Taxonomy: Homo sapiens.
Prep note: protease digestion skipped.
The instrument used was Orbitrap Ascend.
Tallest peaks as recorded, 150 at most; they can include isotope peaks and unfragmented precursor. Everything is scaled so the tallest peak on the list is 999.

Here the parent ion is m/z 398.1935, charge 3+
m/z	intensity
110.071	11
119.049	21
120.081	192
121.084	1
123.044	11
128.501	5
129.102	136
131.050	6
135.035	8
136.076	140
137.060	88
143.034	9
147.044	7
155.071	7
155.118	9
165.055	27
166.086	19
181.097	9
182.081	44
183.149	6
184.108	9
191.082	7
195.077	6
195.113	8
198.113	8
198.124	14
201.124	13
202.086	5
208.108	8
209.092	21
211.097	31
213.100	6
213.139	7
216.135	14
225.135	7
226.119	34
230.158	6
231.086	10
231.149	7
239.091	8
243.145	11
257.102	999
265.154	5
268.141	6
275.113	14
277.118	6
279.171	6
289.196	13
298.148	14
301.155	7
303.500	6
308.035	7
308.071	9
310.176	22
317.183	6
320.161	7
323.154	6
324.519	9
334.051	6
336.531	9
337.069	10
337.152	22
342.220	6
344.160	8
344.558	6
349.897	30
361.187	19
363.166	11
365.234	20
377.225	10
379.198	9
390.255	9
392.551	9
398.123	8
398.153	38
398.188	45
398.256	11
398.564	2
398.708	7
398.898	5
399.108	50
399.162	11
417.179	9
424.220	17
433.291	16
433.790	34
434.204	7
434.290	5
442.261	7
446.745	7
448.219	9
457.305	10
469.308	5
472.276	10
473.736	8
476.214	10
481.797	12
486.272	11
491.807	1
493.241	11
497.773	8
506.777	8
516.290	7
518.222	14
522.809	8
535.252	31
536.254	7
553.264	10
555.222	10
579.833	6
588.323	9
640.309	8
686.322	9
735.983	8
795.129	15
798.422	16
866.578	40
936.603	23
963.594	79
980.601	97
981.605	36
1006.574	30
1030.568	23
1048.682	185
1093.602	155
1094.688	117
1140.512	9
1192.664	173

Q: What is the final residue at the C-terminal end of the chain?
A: That is tyrosine (Y).

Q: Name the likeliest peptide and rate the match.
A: SKYNFENKY
Assignment confidence: very strong

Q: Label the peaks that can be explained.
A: 182.081 y1; 310.176 y2; 424.220 y3; 553.264 y4; 216.135 b2; 379.198 b3; 493.241 b4; 640.309 b5; 535.252 y4-18; 198.124 b2-18; 361.187 b3-18; 181.097 b3-18^2; 476.214 b4-17; 120.081 immonium F; 136.076 immonium Y; 121.084 immonium F M+1; 536.254 y4-18 M+1

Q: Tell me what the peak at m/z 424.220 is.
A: m/z 424.220 represents y3, namely the last 3 residues (NKY), charge 1+.

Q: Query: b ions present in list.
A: b2, b3, b4 and b5.

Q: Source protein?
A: Protein strawberry notch homolog 2 (SBNO2, Q9Y2G9), residues 893 to 901.